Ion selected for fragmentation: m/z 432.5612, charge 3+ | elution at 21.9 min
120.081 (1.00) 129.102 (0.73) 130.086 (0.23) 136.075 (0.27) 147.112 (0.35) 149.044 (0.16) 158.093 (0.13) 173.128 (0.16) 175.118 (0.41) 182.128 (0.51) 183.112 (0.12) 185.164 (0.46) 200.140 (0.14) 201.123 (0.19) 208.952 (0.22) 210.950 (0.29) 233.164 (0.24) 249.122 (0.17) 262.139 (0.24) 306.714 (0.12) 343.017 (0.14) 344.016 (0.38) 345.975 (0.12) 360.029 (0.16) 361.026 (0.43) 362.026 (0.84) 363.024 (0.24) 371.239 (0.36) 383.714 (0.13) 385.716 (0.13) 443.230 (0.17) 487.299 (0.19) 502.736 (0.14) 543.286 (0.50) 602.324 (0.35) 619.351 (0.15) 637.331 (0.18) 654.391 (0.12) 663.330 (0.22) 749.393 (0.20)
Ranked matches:
1. (-17.03)-QVTVDRPDVAGR - 90%
PTMs: cyclisation to pyroglutamate on the N-terminus
Elemental formula: C54H90N18O19
Monoisotopic mass: 1294.6630 Da
Precursor mass error: -0.9 ppm
Matched intensity: 13%
Bond coverage: 4 of 11
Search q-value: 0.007
Observed mass: 1294.662 Da
Order not fixed by the main ion series: Q1-V2, T3-V4, R6-G11
Assignments:
ion	m/z
y1-NH3	158.093
y1	175.118
a2	183.112
y7^2+	385.716
y8^2+	443.230
y10^2+	543.286

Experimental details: Species of origin: Arabidopsis thaliana. Cleaved with trypsin. Spectra were acquired by HCD fragmentation; the instrument was Orbitrap Exploris 480.